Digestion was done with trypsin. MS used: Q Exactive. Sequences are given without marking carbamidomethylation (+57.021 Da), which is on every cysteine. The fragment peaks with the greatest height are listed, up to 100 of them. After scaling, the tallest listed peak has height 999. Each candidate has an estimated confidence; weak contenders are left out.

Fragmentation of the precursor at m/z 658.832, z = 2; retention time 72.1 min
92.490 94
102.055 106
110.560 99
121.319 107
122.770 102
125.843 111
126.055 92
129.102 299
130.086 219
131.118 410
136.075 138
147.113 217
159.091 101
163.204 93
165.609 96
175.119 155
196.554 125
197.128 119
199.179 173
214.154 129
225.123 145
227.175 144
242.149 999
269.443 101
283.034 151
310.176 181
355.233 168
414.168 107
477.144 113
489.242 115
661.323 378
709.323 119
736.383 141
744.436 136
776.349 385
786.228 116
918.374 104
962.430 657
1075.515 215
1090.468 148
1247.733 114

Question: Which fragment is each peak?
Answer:
175.119 → y1
489.242 → y4
661.323 → y6
776.349 → y7
962.430 → y8
1075.515 → y9
242.149 → b2
355.233 → b3
225.123 → b2-NH3
214.154 → a2
102.055 → imm(E)
159.091 → imm(W)

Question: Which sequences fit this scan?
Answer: LQIWDTAGQER (strong, 85%); or LQLWDTAGQER (very weak, 10%)
Mass alone cannot separate the I and L versions.

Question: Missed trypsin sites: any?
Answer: Missed sites: 0.

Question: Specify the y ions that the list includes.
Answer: y1, y4, y6, y7, y8 and y9.

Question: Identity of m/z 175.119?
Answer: mz=175.119; ion=y1; description=the last residue (R), charge 1+

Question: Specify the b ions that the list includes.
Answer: b2 and b3.